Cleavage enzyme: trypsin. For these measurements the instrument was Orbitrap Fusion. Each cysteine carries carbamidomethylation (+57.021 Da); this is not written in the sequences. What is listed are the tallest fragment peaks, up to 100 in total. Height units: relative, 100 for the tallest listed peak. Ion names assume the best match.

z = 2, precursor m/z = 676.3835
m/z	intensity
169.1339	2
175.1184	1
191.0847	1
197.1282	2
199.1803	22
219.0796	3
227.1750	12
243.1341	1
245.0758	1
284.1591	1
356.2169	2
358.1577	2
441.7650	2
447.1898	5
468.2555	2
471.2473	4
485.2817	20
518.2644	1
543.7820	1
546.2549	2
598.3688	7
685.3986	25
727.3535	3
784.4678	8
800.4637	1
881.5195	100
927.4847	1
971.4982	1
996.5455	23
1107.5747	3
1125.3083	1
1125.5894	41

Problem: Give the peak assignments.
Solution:
m/z 175.1184: y(1)
m/z 485.2817: y(5)
m/z 598.3688: y(6)
m/z 685.3986: y(7)
m/z 784.4678: y(8)
m/z 881.5195: y(9)
m/z 996.5455: y(10)
m/z 1125.5894: y(11)
m/z 227.1750: b(2)
m/z 356.2169: b(3)
m/z 471.2473: b(4)
m/z 468.2555: y(5)-NH3
m/z 1107.5747: y(11)-H2O
m/z 199.1803: a(2)
m/z 169.1339: int. PV-CO
m/z 197.1282: int. PV
m/z 243.1341: int. IE
m/z 245.0758: int. ED
m/z 284.1591: int. PVS
m/z 358.1577: int. IED

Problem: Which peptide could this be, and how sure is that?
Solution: LIEDPVSLPAAAR
Probability correct: 0.99

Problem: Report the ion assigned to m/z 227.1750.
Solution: Ion b(2) is the peak at m/z 227.1750: the first 2 residues (LI), charge 1+.

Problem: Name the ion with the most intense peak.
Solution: The signal at m/z 881.5195 is annotated y(9): the last 9 residues (PVSLPAAAR), charge 1+.

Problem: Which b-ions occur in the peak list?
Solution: b2, b3 and b4.

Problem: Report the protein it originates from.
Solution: ATP-binding cassette domain-containing protein (FOC40_02180, A0A857A7Y9), residues 350 to 362; number of other genes with the same peptide: 1.